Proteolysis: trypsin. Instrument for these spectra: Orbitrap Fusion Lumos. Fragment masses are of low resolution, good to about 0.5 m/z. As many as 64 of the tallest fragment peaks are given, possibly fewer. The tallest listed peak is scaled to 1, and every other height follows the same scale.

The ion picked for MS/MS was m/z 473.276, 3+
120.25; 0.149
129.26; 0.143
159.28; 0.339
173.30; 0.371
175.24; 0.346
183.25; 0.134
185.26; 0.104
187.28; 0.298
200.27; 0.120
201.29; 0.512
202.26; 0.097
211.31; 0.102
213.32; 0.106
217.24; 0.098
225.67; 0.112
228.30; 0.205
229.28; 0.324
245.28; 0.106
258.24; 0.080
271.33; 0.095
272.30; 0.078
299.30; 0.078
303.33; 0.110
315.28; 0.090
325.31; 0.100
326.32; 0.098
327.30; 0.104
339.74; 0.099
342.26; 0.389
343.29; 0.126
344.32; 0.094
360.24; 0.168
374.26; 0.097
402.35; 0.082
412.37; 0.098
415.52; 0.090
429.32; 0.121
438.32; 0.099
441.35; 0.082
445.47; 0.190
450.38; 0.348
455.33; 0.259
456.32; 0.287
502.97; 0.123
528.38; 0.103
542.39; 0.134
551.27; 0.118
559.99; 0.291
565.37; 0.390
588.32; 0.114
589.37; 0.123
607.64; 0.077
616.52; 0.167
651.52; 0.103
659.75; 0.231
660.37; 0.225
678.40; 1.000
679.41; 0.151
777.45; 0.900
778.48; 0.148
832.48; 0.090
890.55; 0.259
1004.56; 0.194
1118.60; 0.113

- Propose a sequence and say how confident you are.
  {"VSLNNLVLDFKR": "99%"}

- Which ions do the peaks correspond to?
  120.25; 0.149 [imm(F)]
129.26; 0.143 [?]
159.28; 0.339 [a2]
173.30; 0.371 [?]
175.24; 0.346 [y1]
183.25; 0.134 [?]
185.26; 0.104 [?]
187.28; 0.298 [b2]
200.27; 0.120 [?]
201.29; 0.512 [?]
202.26; 0.097 [?]
211.31; 0.102 [?]
213.32; 0.106 [?]
217.24; 0.098 [?]
225.67; 0.112 [y3 2+]
228.30; 0.205 [?]
229.28; 0.324 [?]
245.28; 0.106 [?]
258.24; 0.080 [?]
271.33; 0.095 [?]
272.30; 0.078 [?]
299.30; 0.078 [?]
303.33; 0.110 [y2]
315.28; 0.090 [?]
325.31; 0.100 [?]
326.32; 0.098 [?]
327.30; 0.104 [?]
339.74; 0.099 [y5 2+]
342.26; 0.389 [?]
343.29; 0.126 [?]
344.32; 0.094 [?]
360.24; 0.168 [?]
374.26; 0.097 [?]
402.35; 0.082 [?]
412.37; 0.098 [?]
415.52; 0.090 [?]
429.32; 0.121 [?]
438.32; 0.099 [?]
441.35; 0.082 [?]
445.47; 0.190 [?]
450.38; 0.348 [y3]
455.33; 0.259 [?]
456.32; 0.287 [?]
502.97; 0.123 [y8 2+]
528.38; 0.103 [b5]
542.39; 0.134 [?]
551.27; 0.118 [?]
559.99; 0.291 [y9 2+]
565.37; 0.390 [y4]
588.32; 0.114 [?]
589.37; 0.123 [?]
607.64; 0.077 [y10-H2O 2+]
616.52; 0.167 [y10 2+]
651.52; 0.103 [?]
659.75; 0.231 [?]
660.37; 0.225 [y5-H2O or y11 2+]
678.40; 1.000 [y5]
679.41; 0.151 [y5 isotope]
777.45; 0.900 [y6]
778.48; 0.148 [y6 isotope]
832.48; 0.090 [?]
890.55; 0.259 [y7]
1004.56; 0.194 [y8]
1118.60; 0.113 [y9]